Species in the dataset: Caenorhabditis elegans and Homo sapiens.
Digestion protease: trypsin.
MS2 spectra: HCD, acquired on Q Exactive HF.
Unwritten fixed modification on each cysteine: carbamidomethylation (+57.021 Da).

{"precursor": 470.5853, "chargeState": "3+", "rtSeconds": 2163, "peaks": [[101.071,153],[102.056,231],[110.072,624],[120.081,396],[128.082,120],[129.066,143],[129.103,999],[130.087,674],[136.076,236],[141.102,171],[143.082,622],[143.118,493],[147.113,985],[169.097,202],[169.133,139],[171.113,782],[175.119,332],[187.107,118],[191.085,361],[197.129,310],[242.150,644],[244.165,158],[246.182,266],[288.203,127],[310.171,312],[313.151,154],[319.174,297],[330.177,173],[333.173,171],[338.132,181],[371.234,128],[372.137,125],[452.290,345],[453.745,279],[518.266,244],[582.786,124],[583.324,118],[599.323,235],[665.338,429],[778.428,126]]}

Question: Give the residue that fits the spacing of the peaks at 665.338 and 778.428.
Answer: A residue mass of 113.084, that of leucine or isoleucine (L/I), matches the observed gap of 113.090.

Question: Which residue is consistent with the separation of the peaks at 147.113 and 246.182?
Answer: The gap comes to 99.069. The residue that fits is valine (V), residue mass 99.068.

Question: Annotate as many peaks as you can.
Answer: y1 +K at 147.113, y2 +V at 246.182, b5 at 665.338, b5 2+ at 333.173, b6 +I at 778.428, b7 2+ +Q at 453.745, b8 2+ +E at 518.266, b9 2+ +E at 582.786, y1-H2O at 129.103, y1-NH3 at 130.087, a1 at 102.056, imm. Q at 101.071, imm. H at 110.072

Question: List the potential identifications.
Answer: ELREHIQEEVK
Confidence: confident
Close rivals: none found

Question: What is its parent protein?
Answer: ATPase inhibitor mai-2, mitochondrial (mai-2, O44441, Caenorhabditis elegans), residues 66 to 76.

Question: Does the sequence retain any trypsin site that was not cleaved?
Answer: It contains 1, located after R3.